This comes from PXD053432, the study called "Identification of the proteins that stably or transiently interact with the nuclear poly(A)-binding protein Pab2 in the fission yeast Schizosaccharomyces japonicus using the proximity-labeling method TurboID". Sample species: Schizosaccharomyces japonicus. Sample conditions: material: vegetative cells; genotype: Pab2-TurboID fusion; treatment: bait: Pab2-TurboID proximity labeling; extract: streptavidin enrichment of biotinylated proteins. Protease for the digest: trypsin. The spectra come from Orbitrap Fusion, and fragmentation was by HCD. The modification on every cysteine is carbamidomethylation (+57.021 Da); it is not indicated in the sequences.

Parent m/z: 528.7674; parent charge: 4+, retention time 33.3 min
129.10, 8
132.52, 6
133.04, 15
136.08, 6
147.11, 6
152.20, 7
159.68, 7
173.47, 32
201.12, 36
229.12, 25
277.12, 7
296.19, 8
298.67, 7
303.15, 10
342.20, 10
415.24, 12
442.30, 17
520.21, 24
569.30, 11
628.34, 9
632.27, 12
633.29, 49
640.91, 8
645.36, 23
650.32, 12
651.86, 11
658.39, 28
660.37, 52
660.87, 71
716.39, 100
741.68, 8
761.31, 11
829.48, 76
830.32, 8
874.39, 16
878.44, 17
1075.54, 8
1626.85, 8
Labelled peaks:
147.11  y1
442.30  y4
660.37  y12 2+
520.21  b4
633.29  b5
129.10  y1-H2O
651.86  y12-NH3 2+
569.30  b5-CH4SO
296.19  int. VPV
342.20  int. LEV
650.32  int. PSTHNL
133.04  immonium C(cam)
660.87  y12 2+ M+1
What it could be:
- KM(+15.99)EDICPSTHNLEVPVVK, 90%
Modified residues: oxidation on M2; Formula: C90H150N24O30S2; Error: +0.7 ppm; From protein: Eukaryotic translation initiation factor 5A (tif512, B6K190); Neutral mass: 2111.040 Da; Order not fixed by the main ion series: K1-D4, P7-V14, P15-V17